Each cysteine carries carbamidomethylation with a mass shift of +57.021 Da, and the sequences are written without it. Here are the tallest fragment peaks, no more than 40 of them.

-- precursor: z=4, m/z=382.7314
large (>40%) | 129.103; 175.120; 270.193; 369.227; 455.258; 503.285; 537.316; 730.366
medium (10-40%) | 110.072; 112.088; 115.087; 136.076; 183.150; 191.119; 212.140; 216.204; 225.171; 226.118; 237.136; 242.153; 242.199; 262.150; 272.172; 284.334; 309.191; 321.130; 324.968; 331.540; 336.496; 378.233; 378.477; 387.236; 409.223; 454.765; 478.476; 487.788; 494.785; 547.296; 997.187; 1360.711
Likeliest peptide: RIPRPGSARPAPPR
ID confidence: firm, 99%
PTMs: none
Formula: C66H114N26O16
Error: +3.8 ppm
Intensity explained: 48%
Bonds covered: 7 of 13
Source protein: TRAF3-interacting protein 1 (TRAF3IP1, Q8TDR0)
Assigned peaks: 112.09: immonium R-NH3; 175.12: y1; 242.20: a2; 270.19: b2; 272.17: y2; 369.23: y3; 378.23: prec-H2O++++; 378.48: prec-NH3++++; 387.24: b11+++; 454.77: y9++; 487.79: b9-NH3++; 503.29: y10++; 537.32: y5

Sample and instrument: The sample analysed here came from Homo sapiens. For digestion, trypsin was used. How were the ions fragmented? By HCD.